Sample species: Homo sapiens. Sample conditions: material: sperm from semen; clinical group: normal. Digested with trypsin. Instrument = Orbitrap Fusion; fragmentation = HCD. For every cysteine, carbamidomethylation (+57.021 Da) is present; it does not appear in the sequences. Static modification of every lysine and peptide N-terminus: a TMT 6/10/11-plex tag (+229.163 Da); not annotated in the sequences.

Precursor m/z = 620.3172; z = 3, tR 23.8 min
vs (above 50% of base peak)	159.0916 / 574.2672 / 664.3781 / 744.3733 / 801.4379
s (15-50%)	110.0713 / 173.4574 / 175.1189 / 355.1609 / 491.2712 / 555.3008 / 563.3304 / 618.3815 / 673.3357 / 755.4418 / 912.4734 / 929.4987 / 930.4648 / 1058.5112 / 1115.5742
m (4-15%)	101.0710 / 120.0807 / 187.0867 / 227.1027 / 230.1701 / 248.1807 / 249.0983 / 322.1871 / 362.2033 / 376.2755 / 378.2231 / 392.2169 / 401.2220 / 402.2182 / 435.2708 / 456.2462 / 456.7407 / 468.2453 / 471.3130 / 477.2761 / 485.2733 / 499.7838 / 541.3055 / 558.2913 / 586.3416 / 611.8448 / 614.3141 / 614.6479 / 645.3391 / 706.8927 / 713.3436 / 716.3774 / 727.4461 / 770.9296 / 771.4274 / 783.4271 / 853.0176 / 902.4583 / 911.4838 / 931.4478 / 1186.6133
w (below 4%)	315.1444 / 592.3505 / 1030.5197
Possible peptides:
1. GDGDVAWQHTQLFR 99%
Molecular formula: C80[13C]4H124N23[15N]O24; Calculated monoisotopic mass: 1857.9325 Da; Precursor error: -1.5 ppm; Share of listed intensity explained: 69%; Bonds covered: 11 of 13; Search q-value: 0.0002; Protein: Peptide-N(4)-(N-acetyl-beta-glucosaminyl)asparagine amidase (NGLY1, Q96IV0); Location: 621-634; Order not fixed by the main ion series: G1-D2, G3-D4
Interpreted peaks: 101.0710 imm(Q), 110.0713 imm(H), 120.0807 imm(F), 159.0916 imm(W), 175.1189 y1, 230.1701 whole tag, 315.1444 int WQ, 322.1871 y2, 392.2169 y6-H2O 2+, 401.2220 y6 2+, 402.2182 b2, 435.2708 y3, 456.2462 y7-H2O 2+, 456.7407 y7-NH3 2+, 558.2913 y8 2+, 563.3304 y4, 574.2672 b4, 614.3141 prec-H2O 3+, 614.6479 prec-NH3 3+, 645.3391 a5, 664.3781 y5, 673.3357 b5, 716.3774 a6, 744.3733 b6, 783.4271 y6-H2O, 801.4379 y6, 911.4838 y7-H2O, 912.4734 y7-NH3, 929.4987 y7, 1030.5197 a8, 1058.5112 b8, 1115.5742 y8, 1186.6133 y9